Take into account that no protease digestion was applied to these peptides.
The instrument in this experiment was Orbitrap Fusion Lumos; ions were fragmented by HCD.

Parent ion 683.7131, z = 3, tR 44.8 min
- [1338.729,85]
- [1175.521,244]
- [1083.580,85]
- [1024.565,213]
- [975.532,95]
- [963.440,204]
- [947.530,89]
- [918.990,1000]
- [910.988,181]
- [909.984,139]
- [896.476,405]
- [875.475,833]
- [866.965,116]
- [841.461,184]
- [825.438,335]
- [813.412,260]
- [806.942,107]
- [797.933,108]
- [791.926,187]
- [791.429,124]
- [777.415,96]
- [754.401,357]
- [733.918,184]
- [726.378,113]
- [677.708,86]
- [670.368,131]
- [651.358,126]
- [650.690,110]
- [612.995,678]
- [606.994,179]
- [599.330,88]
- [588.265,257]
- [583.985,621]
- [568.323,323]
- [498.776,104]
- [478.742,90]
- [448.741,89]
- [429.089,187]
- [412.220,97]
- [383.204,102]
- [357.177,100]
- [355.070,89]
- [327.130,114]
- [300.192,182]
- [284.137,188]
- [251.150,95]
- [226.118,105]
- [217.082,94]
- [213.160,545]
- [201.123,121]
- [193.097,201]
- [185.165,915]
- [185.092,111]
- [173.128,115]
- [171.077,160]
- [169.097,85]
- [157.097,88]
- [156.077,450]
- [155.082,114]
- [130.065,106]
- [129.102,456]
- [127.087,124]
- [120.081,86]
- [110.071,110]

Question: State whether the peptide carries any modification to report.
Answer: None to report.

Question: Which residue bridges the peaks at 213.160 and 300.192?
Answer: Observed 87.032, residue mass 87.032, matched to serine (S).

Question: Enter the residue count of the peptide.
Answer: The peptide has 20 residues.

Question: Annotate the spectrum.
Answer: 156.077 y1 +H | 284.137 y3 +GA | 383.204 y4 +V | 568.323 y6 +GK | 754.401 y7 +W | 825.438 y8 +A | 896.476 y9 +A | 448.741 y9++ | 1024.565 y10 +K | 1338.729 y13 +TNV | 733.918 y14++ +K | 791.429 y15++ +D | 875.475 y17++ +PA | 583.985 y17+++ | 918.990 y18++ +S | 612.995 y18+++ | 975.532 y19++ +L | 650.690 y19+++ | 213.160 b2 +VL | 300.192 b3 +S | 947.530 b19++ | 866.965 y17-NH3++ | 909.984 y18-H2O++ | 185.165 a2 | 677.708 prec-H2O+++ | 129.102 internal VG-CO | 157.097 internal VG | 169.097 internal PA | 173.128 internal LS-CO | 185.092 internal SP | 201.123 internal LS | 412.220 internal PADK | 110.071 imm H | 791.926 y15++ 13C

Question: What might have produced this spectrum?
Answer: VLSPADKTNVKAAWGKVGAH
Probability: 99%